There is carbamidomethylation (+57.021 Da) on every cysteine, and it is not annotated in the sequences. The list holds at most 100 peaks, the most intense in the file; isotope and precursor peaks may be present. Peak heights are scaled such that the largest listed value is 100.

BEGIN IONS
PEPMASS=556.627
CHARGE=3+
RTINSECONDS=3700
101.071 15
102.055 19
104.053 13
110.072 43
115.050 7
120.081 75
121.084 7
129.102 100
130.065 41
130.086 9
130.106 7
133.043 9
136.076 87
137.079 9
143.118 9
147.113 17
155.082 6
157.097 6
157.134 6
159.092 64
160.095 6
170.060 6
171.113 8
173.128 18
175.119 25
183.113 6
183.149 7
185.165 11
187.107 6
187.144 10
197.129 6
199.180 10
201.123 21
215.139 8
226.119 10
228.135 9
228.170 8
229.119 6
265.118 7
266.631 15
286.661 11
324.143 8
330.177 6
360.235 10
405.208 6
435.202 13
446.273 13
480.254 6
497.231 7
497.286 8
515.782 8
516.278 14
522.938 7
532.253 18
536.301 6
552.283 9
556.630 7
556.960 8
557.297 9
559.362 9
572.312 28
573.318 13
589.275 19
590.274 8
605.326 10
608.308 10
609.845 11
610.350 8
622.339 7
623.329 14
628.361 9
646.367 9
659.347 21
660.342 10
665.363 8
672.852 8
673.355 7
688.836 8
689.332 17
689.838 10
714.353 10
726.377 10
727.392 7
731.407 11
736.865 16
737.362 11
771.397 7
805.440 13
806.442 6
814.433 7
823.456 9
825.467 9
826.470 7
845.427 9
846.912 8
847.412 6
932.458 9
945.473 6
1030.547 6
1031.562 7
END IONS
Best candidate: HWVLSISWSPDGRK
Confidence: 0.99
Modified residues: none
Matched intensity: 33%
Source protein: Notchless protein homolog 1 (NLE1, Q9NVX2)
Position in protein: 157-170
Protein's organism: Homo sapiens
Order taken from the database: H1-W2, V3-L4, P10-D11, G12-R13
Marked peaks: 147.113: y1, 360.235: y3, 572.312: y5, 286.661: y5 2+, 659.347: y6, 330.177: y6 2+, 845.427: y7, 932.458: y8, 324.143: b2, 536.301: b4, 623.329: b5, 823.456: b7, 129.102: y1-H2O, 130.086: y1-NH3, 405.208: b3-H2O, 605.326: b5-H2O, 805.440: b7-H2O, 556.630: precursor 3+, 110.072: imm. H, 159.092: imm. W, 130.106: y1-H2O iso1, 160.095: imm. W iso1, 556.960: precursor 3+ iso1, 557.297: precursor 3+ iso2, 573.318: y5 iso1, 806.442: b7-H2O iso1

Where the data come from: Sample organism: Homo sapiens. Proteins were proteolysed with trypsin. Fragment ions were generated by HCD.